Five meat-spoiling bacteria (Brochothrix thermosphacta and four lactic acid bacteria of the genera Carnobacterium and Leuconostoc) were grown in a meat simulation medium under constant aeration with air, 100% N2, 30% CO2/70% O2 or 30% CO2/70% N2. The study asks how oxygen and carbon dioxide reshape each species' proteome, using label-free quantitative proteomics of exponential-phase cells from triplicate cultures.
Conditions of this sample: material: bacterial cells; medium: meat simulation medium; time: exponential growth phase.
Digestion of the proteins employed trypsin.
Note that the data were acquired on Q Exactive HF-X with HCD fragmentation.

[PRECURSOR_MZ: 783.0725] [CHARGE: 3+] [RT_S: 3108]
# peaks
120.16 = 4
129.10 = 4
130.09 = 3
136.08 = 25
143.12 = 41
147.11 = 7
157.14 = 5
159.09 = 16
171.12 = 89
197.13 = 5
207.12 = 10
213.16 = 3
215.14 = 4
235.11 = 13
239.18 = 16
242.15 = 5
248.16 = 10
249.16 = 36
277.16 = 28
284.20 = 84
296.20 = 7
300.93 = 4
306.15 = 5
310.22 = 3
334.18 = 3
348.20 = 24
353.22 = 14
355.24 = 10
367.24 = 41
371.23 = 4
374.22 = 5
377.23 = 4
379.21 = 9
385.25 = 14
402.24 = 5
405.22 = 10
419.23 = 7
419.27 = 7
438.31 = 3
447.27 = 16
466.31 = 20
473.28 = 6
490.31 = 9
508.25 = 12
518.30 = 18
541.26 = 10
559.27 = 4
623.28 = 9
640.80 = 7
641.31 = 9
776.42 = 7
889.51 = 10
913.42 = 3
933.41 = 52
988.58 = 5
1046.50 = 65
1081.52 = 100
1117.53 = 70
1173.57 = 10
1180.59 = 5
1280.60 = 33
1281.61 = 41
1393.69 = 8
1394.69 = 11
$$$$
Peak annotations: y1 (147.11), y7 (776.42), y8 (889.51), y9 (988.58), b11 (1173.57), y1-H2O (129.10), y1-NH3 (130.09), y3-H2O (371.23), a3 (306.15), W immonium (159.09)
Ranking:
#1 GFEITRDPDAAWVLSGDKLEK (prob. 0.90)
PTMs: none | Formula: C105H163N27O34 | Error: +4.3 ppm | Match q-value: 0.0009 | Observed mass: 2346.196 Da